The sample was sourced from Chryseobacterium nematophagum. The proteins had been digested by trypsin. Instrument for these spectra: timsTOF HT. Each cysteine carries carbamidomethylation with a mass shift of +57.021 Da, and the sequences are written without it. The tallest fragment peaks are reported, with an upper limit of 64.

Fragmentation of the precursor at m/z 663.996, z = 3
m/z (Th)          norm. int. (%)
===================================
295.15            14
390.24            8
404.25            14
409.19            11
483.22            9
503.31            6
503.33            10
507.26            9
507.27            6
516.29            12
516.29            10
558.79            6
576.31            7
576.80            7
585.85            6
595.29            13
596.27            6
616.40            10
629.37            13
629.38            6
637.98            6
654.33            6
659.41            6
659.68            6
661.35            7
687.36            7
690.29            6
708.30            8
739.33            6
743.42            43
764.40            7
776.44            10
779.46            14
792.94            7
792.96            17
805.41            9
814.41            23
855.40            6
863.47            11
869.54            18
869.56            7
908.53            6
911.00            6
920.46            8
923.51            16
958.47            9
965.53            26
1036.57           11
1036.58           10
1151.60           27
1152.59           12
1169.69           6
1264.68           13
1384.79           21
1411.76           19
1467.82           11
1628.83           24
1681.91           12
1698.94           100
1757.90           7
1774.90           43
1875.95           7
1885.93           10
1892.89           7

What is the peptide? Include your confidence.
NTFTDFIDAGEYLVKEK (prob. 99%)

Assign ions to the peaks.
1774.90 is y15, 1151.60 is y10, 965.53 is y8, 814.41 is y14++, 1411.76 is y12, 404.25 is y3, 779.46 is y6, 1264.68 is y11, 1036.57 is y9, 616.40 is y5, 805.41 is y14-H2O++, 708.30 is b6-H2O, 390.24 is y6++, 1875.95 is y16, 576.80 is y10++ isotope, 576.31 is y10++, 1757.90 is y15-NH3, 503.31 is y4, 908.53 is y7

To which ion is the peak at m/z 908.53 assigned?
The peak at m/z 908.53 belongs to y7, i.e. the last 7 residues (EYLVKEK), charge 1+.

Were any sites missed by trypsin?
1 skipped, after K15.